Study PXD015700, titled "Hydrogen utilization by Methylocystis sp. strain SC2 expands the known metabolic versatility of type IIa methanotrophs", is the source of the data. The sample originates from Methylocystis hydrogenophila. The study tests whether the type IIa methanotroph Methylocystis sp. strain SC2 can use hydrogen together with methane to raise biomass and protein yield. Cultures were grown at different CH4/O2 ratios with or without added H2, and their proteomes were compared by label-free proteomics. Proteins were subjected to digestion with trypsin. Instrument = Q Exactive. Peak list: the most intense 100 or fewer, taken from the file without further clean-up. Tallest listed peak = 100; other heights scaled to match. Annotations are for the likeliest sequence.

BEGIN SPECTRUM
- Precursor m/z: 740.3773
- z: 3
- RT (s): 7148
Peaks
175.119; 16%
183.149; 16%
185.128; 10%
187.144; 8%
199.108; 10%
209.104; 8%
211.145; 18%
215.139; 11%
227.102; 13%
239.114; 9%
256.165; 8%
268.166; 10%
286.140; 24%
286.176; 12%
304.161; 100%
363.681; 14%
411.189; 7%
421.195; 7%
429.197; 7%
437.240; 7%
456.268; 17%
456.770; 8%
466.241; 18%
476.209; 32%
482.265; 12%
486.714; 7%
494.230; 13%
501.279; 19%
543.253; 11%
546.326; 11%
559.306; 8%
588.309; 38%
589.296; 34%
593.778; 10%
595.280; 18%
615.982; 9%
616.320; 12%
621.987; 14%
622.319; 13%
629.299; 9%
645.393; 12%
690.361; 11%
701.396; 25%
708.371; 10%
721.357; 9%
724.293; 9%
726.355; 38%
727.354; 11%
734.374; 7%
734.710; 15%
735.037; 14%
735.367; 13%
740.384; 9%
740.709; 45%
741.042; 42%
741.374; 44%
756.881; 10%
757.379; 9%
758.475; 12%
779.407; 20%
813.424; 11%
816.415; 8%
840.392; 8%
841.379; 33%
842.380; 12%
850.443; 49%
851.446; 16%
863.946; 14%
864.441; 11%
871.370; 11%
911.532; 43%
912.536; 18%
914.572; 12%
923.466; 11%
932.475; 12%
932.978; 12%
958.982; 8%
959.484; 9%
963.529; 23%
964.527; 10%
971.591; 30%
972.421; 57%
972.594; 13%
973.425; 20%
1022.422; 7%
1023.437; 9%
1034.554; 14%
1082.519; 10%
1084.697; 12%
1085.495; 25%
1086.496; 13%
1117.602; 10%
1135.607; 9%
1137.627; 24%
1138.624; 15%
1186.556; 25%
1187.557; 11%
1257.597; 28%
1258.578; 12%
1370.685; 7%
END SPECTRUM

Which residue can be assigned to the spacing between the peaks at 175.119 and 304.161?
For a gap of 129.042, the match is glutamate (E), with residue mass 129.043.

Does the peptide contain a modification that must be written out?
Modifications to report: none.

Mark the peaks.
m/z 175.119: y1
m/z 304.161: y2
m/z 588.309: y5
m/z 840.392: y7
m/z 286.140: b3
m/z 494.230: b5
m/z 595.280: b6
m/z 708.371: b7
m/z 779.407: b8
m/z 850.443: b9
m/z 963.529: b10
m/z 482.265: b10^2
m/z 1034.554: b11
m/z 1135.607: b12
m/z 690.361: b14^2
m/z 816.415: b16^2
m/z 923.466: y17-NH3^2
m/z 958.982: y18-NH3^2
m/z 1117.602: b12-H2O
m/z 559.306: b12-H2O^2
m/z 863.946: b17-H2O^2
m/z 466.241: a5
m/z 734.374: parent-H2O^3
m/z 734.710: parent-NH3^3
m/z 256.165: int(LAA)
m/z 268.166: int(TLA-H2O)
m/z 286.176: int(TLA)
m/z 851.446: b9 M+1
m/z 864.441: b17-H2O^2 M+1
m/z 959.484: y18-NH3^2 M+1
m/z 964.527: b10 M+1

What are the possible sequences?
GDLAHTLAAIATLMDHIGNER (very strong)

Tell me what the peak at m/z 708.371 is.
Ion b7 is the peak at m/z 708.371: the first 7 residues (GDLAHTL), charge 1+.